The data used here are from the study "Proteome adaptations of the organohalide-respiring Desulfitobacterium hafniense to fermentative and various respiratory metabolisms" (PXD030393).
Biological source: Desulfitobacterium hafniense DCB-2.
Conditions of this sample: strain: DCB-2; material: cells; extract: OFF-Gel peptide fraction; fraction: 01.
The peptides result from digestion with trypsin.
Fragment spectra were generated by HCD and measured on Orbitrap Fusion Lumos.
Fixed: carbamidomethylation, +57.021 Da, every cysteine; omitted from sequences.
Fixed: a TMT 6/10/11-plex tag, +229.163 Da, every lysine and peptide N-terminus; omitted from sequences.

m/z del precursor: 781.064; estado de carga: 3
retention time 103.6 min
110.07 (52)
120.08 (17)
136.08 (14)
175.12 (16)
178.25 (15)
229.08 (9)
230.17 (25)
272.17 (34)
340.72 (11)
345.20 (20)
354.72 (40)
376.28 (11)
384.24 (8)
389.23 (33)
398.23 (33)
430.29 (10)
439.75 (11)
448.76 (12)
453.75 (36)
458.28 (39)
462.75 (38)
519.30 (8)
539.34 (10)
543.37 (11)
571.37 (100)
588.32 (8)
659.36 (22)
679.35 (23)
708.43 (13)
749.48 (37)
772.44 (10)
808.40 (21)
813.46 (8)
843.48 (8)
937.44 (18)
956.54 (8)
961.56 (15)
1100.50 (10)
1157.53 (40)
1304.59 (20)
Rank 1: DLLHSELFGYEEGAFTGAR, very strong, 99%
Calculated mass: 2340.1589 Da | Share of listed intensity explained: 73% | Protein match: Sigma54 specific transcriptional regulator, Fis family (Dhaf_1014, B8FYI7)
Assigned peaks:
175.12: y1
679.35: y7
808.40: y8
937.44: y9
1100.50: y10
1157.53: y11
1304.59: y12
345.20: b1
458.28: b2
571.37: b3
708.43: b4
354.72: b4^2
398.23: b5^2
462.75: b6^2
519.30: b7^2
389.23: b5-H2O^2
453.75: b6-H2O^2
430.29: a2
543.37: a3
110.07: immonium H
120.08: immonium F
136.08: immonium Y
230.17: intact tag